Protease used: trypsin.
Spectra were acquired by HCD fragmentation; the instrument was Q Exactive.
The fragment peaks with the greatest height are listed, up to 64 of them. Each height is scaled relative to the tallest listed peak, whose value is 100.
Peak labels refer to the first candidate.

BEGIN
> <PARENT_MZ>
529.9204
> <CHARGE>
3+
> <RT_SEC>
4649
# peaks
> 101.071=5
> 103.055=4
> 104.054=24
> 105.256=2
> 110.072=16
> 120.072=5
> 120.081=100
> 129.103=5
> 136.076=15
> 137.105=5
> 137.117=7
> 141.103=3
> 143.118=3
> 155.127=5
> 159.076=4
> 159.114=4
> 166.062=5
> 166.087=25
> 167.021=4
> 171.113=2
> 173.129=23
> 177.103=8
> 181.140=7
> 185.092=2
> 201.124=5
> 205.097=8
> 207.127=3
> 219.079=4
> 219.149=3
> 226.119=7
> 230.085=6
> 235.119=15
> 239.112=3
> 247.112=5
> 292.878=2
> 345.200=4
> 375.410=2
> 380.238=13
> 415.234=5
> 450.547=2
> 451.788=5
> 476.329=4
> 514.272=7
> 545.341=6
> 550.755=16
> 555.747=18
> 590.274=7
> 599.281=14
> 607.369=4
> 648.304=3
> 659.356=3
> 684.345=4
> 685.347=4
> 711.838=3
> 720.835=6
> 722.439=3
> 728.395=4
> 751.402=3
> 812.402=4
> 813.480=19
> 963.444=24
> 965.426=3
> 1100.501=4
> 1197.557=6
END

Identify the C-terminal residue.
The residue is arginine (R).

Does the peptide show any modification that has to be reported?
Reportable modification: yes; a heavy SILAC label on R15.

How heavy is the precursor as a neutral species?
The calculation (m/z − 1.00728) × 3 returns 1586.739 Da.

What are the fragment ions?
y1 +R[+6.0201] (181.140), y4 +GFE (514.272), y9 (963.444), y10 +H (1100.501), y10^2 (550.755), y11 +P (1197.557), y11^2 (599.281), y14^2 +GSV (720.835), b2 +FG (205.097), y11-18^2 (590.274), y14-18^2 (711.838), a2 (177.103), int(PH) (235.119), imm M (104.054), imm H (110.072), imm F (120.081)

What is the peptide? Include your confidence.
FGSVPHGGFGMGFER[+6.0201] (confident)

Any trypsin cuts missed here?
There are none.

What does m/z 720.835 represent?
Ion: y14^2. m/z: 720.835. Corresponds to the last 14 residues (GSVPHGGFGMGFER), charge 2+.

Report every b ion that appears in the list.
b2.